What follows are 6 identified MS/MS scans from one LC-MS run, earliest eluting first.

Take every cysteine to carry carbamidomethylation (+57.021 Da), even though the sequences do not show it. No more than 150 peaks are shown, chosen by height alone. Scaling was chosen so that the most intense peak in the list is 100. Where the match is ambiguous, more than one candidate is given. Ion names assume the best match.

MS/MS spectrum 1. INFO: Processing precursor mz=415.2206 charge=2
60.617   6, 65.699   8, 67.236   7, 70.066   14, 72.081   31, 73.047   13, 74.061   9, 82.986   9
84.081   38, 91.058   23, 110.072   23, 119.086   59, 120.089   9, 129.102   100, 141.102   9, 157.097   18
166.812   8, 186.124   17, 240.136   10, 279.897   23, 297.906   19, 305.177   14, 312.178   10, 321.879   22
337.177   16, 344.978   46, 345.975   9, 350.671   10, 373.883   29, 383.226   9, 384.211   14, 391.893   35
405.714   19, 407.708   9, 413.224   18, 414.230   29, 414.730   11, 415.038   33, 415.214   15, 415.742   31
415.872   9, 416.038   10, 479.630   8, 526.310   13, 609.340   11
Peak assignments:
312.178 → y(2)
413.224 → y(3)
526.310 → y(4)
337.177 → y(5)++
157.097 → b(2)
305.177 → y(5)-CH4SO++
240.136 → b(3)-CH4SO
129.102 → a(2)
72.081 → immonium V
74.061 → immonium T
110.072 → immonium H
Possible identities: {"GVM(+15.99)LTHR": "98%"}
Elemental formula: C34H60N12O10S
Cleavages seen: 4 of 6
Order taken from the database: G1-V2, H6-R7

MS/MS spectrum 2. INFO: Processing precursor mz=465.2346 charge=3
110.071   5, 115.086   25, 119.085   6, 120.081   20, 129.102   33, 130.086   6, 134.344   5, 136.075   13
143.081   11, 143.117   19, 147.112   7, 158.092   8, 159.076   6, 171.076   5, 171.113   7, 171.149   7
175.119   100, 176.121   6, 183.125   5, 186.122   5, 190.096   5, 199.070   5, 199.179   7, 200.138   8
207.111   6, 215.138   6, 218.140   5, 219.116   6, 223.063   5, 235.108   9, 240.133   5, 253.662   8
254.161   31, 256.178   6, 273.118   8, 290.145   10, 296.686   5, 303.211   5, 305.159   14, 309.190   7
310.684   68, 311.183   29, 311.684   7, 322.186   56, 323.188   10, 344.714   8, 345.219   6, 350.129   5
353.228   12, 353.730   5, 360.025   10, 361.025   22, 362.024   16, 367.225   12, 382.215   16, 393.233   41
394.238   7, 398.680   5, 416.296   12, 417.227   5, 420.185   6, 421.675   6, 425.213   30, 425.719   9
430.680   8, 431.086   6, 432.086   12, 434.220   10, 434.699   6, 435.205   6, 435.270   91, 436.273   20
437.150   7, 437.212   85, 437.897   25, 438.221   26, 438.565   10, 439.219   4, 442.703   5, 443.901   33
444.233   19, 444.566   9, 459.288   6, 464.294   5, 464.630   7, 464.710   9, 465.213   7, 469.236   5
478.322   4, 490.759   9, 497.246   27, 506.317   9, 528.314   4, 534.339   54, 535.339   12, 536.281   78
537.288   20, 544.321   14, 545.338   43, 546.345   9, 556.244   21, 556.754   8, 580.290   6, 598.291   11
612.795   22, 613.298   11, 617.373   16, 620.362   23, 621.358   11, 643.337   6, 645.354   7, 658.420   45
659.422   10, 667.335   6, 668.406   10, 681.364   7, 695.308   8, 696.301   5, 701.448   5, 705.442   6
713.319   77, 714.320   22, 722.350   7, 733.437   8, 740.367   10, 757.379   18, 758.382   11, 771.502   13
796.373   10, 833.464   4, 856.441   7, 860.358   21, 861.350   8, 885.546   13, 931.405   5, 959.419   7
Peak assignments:
175.119 → y(1)
322.186 → y(2)
435.270 → y(3)
218.140 → y(3)++
534.339 → y(4)
254.161 → b(2)
382.215 → b(3)
497.246 → b(4)
598.291 → b(5)
713.319 → b(6)
860.358 → b(7)
430.680 → b(7)++
959.419 → b(8)
158.092 → y(1)-NH3
305.159 → y(2)-NH3
617.373 → y(5)-CH4SO
695.308 → b(6)-H2O
696.301 → b(6)-NH3
421.675 → b(7)-H2O++
443.901 → precursor-CH4SO+++
120.081 → immonium F
176.121 → y(1) M+1
323.188 → y(2) M+1
436.273 → y(3) M+1
444.233 → precursor-CH4SO+++ M+1
444.566 → precursor-CH4SO+++ M+2
535.339 → y(4) M+1
714.320 → b(6) M+1
Possible identities: {"RPQDTDM(+15.99)VIFR": "99%"}
Elemental formula: C59H96N18O19S
Cleavages seen: 9 of 10
Order taken from the database: R1-P2
Apparently also in the isolation window: AAEKGVSNVVFDR, 3+, precursor 464.58. Ions: b(2) 143.081, y(2) 290.145, y(3) 437.212, y(4) 536.281, b(7) 643.337, b(8) 757.379

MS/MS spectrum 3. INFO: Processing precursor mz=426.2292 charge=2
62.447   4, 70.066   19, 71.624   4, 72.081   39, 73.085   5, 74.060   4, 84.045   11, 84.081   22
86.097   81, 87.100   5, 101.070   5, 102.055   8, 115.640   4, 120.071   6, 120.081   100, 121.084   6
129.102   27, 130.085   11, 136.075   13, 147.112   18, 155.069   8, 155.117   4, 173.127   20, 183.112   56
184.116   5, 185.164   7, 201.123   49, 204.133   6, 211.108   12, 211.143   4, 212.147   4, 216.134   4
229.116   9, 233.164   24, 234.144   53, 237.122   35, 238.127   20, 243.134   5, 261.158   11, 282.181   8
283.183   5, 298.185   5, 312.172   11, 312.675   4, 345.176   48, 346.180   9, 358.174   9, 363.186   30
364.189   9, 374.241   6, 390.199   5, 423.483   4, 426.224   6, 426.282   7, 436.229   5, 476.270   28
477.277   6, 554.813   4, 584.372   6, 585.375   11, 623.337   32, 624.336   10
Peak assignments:
147.112 → y(1)
234.144 → y(2)
363.186 → y(3)
476.270 → y(4)
623.337 → y(5)
312.172 → y(5)++
229.116 → b(2)
129.102 → y(1)-H2O
130.085 → y(1)-NH3
216.134 → y(2)-H2O
345.176 → y(3)-H2O
211.108 → b(2)-H2O
358.174 → b(3)-H2O
102.055 → a(1)
201.123 → a(2)
233.164 → FL-CO internal
243.134 → LE internal
261.158 → FL internal
390.199 → FLE internal
72.081 → immonium V
84.045 → immonium E-H2O
84.081 → immonium K-NH3
86.097 → immonium L/I
120.081 → immonium F
73.085 → immonium V M+1
87.100 → immonium L/I M+1
121.084 → immonium F M+1
312.675 → y(5)++ M+1
346.180 → y(3)-H2O M+1
364.189 → y(3) M+1
477.277 → y(4) M+1
624.336 → y(5) M+1
Possible identities: {"EVFLESK": "99%"}
Elemental formula: C39H62N8O13
Cleavages seen: 5 of 6
Order taken from the database: E1-V2

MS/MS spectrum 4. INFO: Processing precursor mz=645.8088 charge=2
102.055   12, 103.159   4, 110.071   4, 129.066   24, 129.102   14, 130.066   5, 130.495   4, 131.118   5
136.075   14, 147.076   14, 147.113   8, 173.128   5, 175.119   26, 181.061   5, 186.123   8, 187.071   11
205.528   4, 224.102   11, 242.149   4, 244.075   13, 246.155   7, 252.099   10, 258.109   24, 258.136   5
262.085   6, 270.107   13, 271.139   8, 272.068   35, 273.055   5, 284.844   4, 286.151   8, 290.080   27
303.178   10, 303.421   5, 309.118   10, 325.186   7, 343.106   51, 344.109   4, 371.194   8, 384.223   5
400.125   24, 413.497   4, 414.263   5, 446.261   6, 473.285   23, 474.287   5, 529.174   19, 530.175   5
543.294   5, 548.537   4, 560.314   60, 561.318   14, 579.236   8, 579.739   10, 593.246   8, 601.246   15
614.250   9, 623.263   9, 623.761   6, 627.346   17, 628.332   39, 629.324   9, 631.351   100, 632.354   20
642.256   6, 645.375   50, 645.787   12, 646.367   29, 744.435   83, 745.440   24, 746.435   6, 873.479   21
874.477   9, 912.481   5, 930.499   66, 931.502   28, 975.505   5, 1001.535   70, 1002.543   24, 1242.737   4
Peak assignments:
175.119 → y(1)
303.178 → y(2)
473.285 → y(4)
560.314 → y(5)
631.351 → y(6)
744.435 → y(7)
873.479 → y(8)
930.499 → y(9)
1001.535 → y(10)
290.080 → b(2)
286.151 → y(2)-NH3
912.481 → y(9)-H2O
272.068 → b(2)-H2O
343.106 → b(3)-H2O
400.125 → b(4)-H2O
529.174 → b(5)-H2O
642.256 → b(6)-H2O
102.055 → a(1)
262.085 → a(2)
129.066 → AG internal
187.071 → GE internal
242.149 → IQ internal
258.109 → AGE internal
371.194 → AGEL internal
344.109 → b(3)-H2O M+1
474.287 → y(4) M+1
530.175 → b(5)-H2O M+1
561.318 → y(5) M+1
632.354 → y(6) M+1
745.440 → y(7) M+1
874.477 → y(8) M+1
931.502 → y(9) M+1
1002.543 → y(10) M+1
Possible identities: {"ECAGELASGIQR": "99%"}
Elemental formula: C51H87N17O20S
Cleavages seen: 9 of 11
Order taken from the database: E1-C2, G9-I10

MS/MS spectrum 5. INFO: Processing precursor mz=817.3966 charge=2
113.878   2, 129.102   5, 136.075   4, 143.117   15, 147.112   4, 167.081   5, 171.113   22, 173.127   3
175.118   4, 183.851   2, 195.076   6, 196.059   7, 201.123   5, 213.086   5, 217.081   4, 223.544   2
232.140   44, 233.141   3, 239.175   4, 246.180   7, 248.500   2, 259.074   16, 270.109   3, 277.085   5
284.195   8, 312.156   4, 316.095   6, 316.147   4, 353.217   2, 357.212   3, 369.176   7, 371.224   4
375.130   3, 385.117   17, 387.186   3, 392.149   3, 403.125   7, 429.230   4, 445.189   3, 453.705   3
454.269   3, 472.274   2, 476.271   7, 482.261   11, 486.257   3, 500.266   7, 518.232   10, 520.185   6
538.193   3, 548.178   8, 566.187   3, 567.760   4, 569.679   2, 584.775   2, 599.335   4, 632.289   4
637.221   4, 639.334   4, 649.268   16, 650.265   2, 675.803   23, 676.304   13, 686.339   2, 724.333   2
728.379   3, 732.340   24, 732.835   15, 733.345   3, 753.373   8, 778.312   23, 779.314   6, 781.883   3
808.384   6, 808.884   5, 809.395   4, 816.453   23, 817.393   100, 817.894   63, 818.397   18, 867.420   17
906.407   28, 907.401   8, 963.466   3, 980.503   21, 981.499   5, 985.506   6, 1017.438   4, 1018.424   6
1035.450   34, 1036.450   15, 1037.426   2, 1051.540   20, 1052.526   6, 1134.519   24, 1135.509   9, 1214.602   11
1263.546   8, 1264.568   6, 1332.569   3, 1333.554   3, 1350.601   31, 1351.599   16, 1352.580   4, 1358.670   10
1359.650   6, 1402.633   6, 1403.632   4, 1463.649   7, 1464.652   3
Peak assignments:
175.118 → y(1)
232.140 → y(2)
518.232 → y(5)
649.268 → y(6)
778.312 → y(7)
906.407 → y(8)
453.705 → y(8)++
1035.450 → y(9)
1134.519 → y(10)
567.760 → y(10)++
1263.546 → y(11)
632.289 → y(11)++
1350.601 → y(12)
675.803 → y(12)++
1463.649 → y(13)
732.340 → y(13)++
781.883 → y(14)++
171.113 → b(2)
284.195 → b(3)
371.224 → b(4)
500.266 → b(5)
599.335 → b(6)
728.379 → b(7)
985.506 → b(9)
1402.633 → b(13)
445.189 → y(8)-NH3++
1017.438 → y(9)-H2O
1018.424 → y(9)-NH3
1332.569 → y(12)-H2O
1333.554 → y(12)-NH3
353.217 → b(4)-H2O
482.261 → b(5)-H2O
143.117 → a(2)
472.274 → a(5)
808.384 → precursor-H2O++
817.393 → precursor++
173.127 → IS-CO internal
201.123 → IS internal
217.081 → SE internal
316.147 → SEV internal
357.212 → VEK internal
369.176 → EKE-H2O internal
375.130 → EMN internal
387.186 → EKE internal
429.230 → VISE internal
486.257 → EVEK internal
233.141 → y(2) M+1
676.304 → y(12)++ M+1
779.314 → y(7) M+1
808.884 → precursor-H2O++ M+1
817.894 → precursor++ M+1
818.397 → precursor++ M+2
1036.450 → y(9) M+1
1351.599 → y(12) M+1
1403.632 → b(13) M+1
1464.652 → y(13) M+1
Possible identities: {"AVISEVEKEMNGDGR": "99%"}
Elemental formula: C66H112N20O26S
Cleavages seen: 12 of 14
Order taken from the database: N11-D13
Apparently also in the isolation window: EM(+15.99)GSYALNNYTEVK, 2+, precursor 817.87. Ions: y(1) 147.112, y(2) 246.180, b(2) 277.085, y(4) 476.271, y(5) 639.334, y(6) 753.373, y(7) 867.420, y(8) 980.503, y(9) 1051.540, y(10) 1214.602

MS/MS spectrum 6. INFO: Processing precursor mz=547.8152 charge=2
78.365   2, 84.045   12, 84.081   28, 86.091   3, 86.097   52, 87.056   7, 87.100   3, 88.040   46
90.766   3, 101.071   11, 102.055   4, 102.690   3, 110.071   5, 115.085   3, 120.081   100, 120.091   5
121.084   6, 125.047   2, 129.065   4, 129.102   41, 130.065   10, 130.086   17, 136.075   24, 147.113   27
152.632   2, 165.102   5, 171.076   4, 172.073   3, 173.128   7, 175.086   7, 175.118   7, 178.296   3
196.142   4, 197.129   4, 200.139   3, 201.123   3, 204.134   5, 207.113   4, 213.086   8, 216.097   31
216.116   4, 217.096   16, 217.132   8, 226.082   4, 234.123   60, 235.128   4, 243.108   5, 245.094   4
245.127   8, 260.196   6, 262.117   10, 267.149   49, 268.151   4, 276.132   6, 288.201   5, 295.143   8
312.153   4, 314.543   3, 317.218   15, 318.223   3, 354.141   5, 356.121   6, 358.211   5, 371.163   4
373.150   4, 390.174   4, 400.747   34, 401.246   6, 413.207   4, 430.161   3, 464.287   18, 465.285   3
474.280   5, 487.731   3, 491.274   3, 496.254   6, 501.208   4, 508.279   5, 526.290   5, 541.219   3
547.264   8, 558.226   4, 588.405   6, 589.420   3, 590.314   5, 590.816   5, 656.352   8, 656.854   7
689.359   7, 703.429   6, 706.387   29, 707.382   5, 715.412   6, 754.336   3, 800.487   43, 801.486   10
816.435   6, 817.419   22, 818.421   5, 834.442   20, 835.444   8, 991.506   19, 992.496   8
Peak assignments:
147.113 → y(1)
588.405 → y(5)
703.429 → y(6)
800.487 → y(7)
400.747 → y(7)++
474.280 → y(8)++
295.143 → b(2)
129.102 → y(1)-H2O
130.086 → y(1)-NH3
267.149 → a(2)
312.153 → PDV internal
526.290 → PDVTL internal
84.081 → immonium K-NH3
86.097 → immonium L/I
88.040 → immonium D
120.081 → immonium F
87.100 → immonium L/I M+1
121.084 → immonium F M+1
268.151 → a(2) M+1
401.246 → y(7)++ M+1
801.486 → y(7) M+1
Possible identities: {"FFPDVTLKK": "95%"}
Elemental formula: C54H83N11O13
Cleavages seen: 5 of 8
Order taken from the database: V5-K8
Apparently also in the isolation window: NFQNQFGLK, 2+, precursor 548.28. Ions: y(2) 260.196, b(2) 262.117, y(3) 317.218, b(3) 390.174, y(4) 464.287, y(6) 706.387, y(7) 834.442

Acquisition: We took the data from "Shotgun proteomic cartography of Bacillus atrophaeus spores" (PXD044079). Sample species: Bacillus atrophaeus ATCC 9372. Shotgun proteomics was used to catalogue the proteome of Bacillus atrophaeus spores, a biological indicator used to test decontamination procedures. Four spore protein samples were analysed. Recorded for this sample: strain: ATCC 9372; material: spores; extract: SDS-PAGE single band, trypsin digest. The sample was digested using trypsin. The spectra were recorded on Q Exactive HF.